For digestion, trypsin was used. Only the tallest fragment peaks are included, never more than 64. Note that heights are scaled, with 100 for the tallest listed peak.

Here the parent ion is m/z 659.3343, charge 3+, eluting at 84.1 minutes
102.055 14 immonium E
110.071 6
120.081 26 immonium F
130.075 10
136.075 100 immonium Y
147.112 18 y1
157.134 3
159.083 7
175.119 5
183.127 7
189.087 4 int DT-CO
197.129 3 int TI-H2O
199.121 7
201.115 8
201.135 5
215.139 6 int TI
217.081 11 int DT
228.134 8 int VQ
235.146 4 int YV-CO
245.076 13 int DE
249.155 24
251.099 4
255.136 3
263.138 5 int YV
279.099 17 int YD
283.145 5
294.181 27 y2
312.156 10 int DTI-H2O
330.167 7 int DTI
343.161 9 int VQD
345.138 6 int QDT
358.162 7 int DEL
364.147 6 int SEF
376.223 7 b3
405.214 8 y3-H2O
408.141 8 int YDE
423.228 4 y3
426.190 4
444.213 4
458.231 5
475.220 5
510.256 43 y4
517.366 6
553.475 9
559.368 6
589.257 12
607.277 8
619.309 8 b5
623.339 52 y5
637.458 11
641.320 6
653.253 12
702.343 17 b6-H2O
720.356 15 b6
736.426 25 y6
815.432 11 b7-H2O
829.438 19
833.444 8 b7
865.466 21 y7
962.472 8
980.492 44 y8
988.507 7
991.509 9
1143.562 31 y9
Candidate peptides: {"IYVQDTIYDELLSEFK": "secure, 99%"}
Backbone bonds with an ion: 12 of 15
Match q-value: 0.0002
Precursor neutral mass: 1974.981 Da
Stretches of unproven order: I1-V3, Q4-D5